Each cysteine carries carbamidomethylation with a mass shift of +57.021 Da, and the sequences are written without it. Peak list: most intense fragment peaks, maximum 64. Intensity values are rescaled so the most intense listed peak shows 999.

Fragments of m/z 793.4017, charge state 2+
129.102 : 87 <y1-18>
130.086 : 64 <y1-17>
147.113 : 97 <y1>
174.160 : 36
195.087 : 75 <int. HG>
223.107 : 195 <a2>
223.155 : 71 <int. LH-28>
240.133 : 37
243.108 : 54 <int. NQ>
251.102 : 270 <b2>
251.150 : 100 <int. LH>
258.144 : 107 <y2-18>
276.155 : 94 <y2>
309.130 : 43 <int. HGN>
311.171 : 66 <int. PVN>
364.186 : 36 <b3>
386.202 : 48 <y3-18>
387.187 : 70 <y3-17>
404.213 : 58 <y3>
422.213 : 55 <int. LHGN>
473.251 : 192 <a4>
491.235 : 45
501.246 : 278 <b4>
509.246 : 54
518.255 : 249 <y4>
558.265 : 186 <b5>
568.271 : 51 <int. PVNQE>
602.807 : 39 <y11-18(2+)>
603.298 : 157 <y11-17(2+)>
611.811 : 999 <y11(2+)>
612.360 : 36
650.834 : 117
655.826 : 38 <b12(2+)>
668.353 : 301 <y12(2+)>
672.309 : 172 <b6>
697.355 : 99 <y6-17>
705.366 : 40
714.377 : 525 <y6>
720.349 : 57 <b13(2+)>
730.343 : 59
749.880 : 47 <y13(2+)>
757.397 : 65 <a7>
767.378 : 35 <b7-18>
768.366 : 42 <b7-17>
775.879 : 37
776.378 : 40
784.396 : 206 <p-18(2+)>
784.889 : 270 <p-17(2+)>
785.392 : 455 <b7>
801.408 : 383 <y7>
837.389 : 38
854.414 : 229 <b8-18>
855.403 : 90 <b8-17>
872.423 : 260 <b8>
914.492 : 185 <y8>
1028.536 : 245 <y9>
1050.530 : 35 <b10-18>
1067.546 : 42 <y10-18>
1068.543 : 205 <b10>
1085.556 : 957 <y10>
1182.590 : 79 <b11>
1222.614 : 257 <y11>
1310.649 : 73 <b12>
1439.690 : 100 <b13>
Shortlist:
1. SYLHGNLSPVNQEK, firm
Mods: none
Molecular formula: C69H108N20O23
Precursor error: -0.5 ppm
Cleavages seen: 12 of 13
Residues the ladder does not order: P9-V10

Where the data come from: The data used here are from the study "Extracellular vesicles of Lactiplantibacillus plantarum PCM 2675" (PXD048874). Sample details: organism: Lactiplantibacillus plantarum; strain: PCM 2675; material: extracellular vesicles; medium: MRS agar. The peptides come from proteins digested with trypsin. Acquisition instrument: Q Exactive HF.